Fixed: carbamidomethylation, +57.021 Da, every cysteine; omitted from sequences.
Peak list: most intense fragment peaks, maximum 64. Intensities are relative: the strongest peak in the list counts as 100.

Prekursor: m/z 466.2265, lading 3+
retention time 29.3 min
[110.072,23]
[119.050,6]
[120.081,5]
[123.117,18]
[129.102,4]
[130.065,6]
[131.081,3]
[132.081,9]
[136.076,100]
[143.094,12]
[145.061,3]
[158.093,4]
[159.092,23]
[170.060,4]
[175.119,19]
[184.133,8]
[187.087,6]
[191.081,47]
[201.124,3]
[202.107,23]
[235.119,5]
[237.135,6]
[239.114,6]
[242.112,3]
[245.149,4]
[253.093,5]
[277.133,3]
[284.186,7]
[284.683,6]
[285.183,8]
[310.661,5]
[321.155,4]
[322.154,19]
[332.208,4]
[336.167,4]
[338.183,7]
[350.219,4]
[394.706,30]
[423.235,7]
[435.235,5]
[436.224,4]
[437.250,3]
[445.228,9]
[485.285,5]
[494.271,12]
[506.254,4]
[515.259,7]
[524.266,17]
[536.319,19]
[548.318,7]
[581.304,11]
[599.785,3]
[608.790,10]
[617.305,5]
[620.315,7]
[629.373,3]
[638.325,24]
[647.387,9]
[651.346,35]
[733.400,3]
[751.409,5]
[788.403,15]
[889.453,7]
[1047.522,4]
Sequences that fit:
#1 YWGTTHDLTFR [firm, 99%]
PTMs: none
Monoisotopic mass: 1395.6571 Da
Bond coverage: 8 of 10
Precursor neutral mass: 1395.658 Da
Identified fragments:
[110.072,23] "imm. H"
[119.050,6] "unassigned"
[120.081,5] "imm. F"
[123.117,18] "unassigned"
[129.102,4] "unassigned"
[130.065,6] "unassigned"
[131.081,3] "unassigned"
[132.081,9] "unassigned"
[136.076,100] "imm. Y"
[143.094,12] "unassigned"
[145.061,3] "unassigned"
[158.093,4] "y1-NH3"
[159.092,23] "imm. W"
[170.060,4] "unassigned"
[175.119,19] "y1"
[184.133,8] "unassigned"
[187.087,6] "unassigned"
[191.081,47] "unassigned"
[201.124,3] "unassigned"
[202.107,23] "unassigned"
[235.119,5] "unassigned"
[237.135,6] "unassigned"
[239.114,6] "TH internal"
[242.112,3] "unassigned"
[245.149,4] "unassigned"
[253.093,5] "HD internal"
[277.133,3] "unassigned"
[284.186,7] "unassigned"
[284.683,6] "unassigned"
[285.183,8] "unassigned"
[310.661,5] "unassigned"
[321.155,4] "unassigned"
[322.154,19] "a2"
[332.208,4] "unassigned"
[336.167,4] "unassigned"
[338.183,7] "unassigned"
[350.219,4] "unassigned"
[394.706,30] "y6^2"
[423.235,7] "y3"
[435.235,5] "unassigned"
[436.224,4] "y7-H2O^2"
[437.250,3] "unassigned"
[445.228,9] "y7^2"
[485.285,5] "unassigned"
[494.271,12] "unassigned"
[506.254,4] "unassigned"
[515.259,7] "y9-H2O^2"
[524.266,17] "y9^2"
[536.319,19] "y4"
[548.318,7] "unassigned"
[581.304,11] "unassigned"
[599.785,3] "unassigned"
[608.790,10] "y10-NH3^2"
[617.305,5] "y10^2"
[620.315,7] "unassigned"
[629.373,3] "unassigned"
[638.325,24] "unassigned"
[647.387,9] "unassigned"
[651.346,35] "y5"
[733.400,3] "unassigned"
[751.409,5] "unassigned"
[788.403,15] "y6"
[889.453,7] "y7"
[1047.522,4] "y9"

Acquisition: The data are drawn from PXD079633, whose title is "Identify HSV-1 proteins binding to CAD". Species: Homo sapiens. Experimental condition: strain: HEK293T; material: cell lysate; genotype: overexpression of Flag-tagged CAD; treatment: HSV-1 infection. Digestion enzyme: trypsin. Instrument = Q Exactive; fragmentation = HCD.